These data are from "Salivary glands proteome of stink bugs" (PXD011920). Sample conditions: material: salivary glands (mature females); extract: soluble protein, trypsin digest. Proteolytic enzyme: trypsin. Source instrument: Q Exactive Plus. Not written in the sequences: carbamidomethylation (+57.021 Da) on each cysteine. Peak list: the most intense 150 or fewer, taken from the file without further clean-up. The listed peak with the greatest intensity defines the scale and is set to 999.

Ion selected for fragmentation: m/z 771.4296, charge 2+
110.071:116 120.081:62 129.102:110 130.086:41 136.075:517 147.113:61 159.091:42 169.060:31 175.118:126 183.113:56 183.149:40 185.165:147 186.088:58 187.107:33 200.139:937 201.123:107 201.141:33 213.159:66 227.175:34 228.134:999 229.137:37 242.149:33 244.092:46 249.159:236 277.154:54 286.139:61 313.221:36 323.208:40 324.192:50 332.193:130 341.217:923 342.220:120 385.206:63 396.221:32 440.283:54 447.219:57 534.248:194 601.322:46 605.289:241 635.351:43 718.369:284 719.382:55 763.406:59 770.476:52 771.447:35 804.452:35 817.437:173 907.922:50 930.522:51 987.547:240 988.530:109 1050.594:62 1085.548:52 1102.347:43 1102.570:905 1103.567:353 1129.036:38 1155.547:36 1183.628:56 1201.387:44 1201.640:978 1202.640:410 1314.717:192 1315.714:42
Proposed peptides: {"NLIVN(+0.98)GLVLASDGQK": 0.98}
Molecular formula: C67H116N18O23
Neutral mass: 1540.845 Da
Order not fixed by the main ion series: N1-L2, G13-Q14
Marked peaks:
147.113 → y_1
332.193 → y_3
447.219 → y_4
534.248 → y_5
605.289 → y_6
718.369 → y_7
817.437 → y_8
930.522 → y_9
987.547 → y_10
1102.570 → y_11
1201.640 → y_12
601.322 → y_12++
1314.717 → y_13
228.134 → b_2
341.217 → b_3
440.283 → b_4
129.102 → y_1-H2O
130.086 → y_1-NH3
1085.548 → y_11-NH3
1183.628 → y_12-H2O
323.208 → b_3-H2O
324.192 → b_3-NH3
200.139 → a_2
313.221 → a_3
185.165 → int IV-CO
186.088 → int GQ
213.159 → int IV
227.175 → int LI
286.139 → int N(+0.98)GL
385.206 → int IVN(+0.98)G
201.141 → a_2 isotope
229.137 → b_2 isotope
342.220 → b_3 isotope
1103.567 → y_11 isotope
1202.640 → y_12 isotope
1315.714 → y_13 isotope